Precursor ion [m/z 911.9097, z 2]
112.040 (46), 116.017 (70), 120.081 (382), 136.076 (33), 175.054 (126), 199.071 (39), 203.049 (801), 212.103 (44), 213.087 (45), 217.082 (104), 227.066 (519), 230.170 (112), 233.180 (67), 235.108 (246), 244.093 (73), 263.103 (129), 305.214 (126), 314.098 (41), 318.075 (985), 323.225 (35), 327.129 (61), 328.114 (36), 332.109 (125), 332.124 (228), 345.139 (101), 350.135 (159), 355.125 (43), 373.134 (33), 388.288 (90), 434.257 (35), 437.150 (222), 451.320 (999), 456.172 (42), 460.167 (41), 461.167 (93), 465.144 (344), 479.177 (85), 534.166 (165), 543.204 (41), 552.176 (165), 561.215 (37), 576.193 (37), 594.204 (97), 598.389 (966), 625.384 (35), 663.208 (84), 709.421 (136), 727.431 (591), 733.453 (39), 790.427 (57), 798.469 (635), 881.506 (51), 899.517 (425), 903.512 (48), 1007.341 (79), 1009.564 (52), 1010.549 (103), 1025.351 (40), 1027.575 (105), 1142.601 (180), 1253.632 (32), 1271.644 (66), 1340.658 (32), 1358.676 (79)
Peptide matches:
1) (+42.01)-C(+57.02)DFSEDQTAEFK(+304.21) | confident, 99%
Mods: acetylation on the N-terminus, carbamidomethylation on C1 and a TMTpro tag on K12; Error: -0.2 ppm; Bond coverage: 11 of 11; Source protein: Calglandulin (LOC103054484, A0A9F2KV95); Protein positions: 2-13; Species: Python bivittatus
Peak labels: {"120.081": "Imm-F", "175.054": "a1", "199.071": "internal SE-H2O", "203.049": "b1", "217.082": "internal SE", "235.108": "internal FS", "244.093": "internal DQ", "263.103": "internal DF", "305.214": "whole tag", "314.098": "internal SED-H2O", "318.075": "b2", "327.129": "internal DQT-H2O", "332.109": "internal SED", "332.124": "internal DFS-H2O", "345.139": "internal DQT", "350.135": "internal DFS", "355.125": "internal EDQ-H2O", "373.134": "internal EDQ", "437.150": "a3", "451.320": "y1", "460.167": "internal SEDQ", "465.144": "b3", "479.177": "internal DFSE", "534.166": "b4-H2O", "552.176": "b4", "598.389": "y2", "663.208": "b5-H2O", "709.421": "y3-H2O", "727.431": "y3", "798.469": "y4", "881.506": "y5-H2O", "899.517": "y5", "1007.341": "b8-H2O", "1009.564": "y6-H2O", "1010.549": "y6-NH3", "1025.351": "b8", "1027.575": "y6", "1142.601": "y7", "1253.632": "y8-H2O", "1271.644": "y8", "1340.658": "y9-H2O", "1358.676": "y9"}

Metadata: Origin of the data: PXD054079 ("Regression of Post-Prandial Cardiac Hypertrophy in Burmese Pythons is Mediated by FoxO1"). Sampled organism(s): Python bivittatus. Recorded for this sample: material: heart ventricle tissue; mixed: pooled feeding timepoints (TMT multiplex). Peptides were generated by digestion with trypsin. The instrument was Q Exactive HF-X. Fragments with a clear isotope pattern were recalculated as singly charged ions.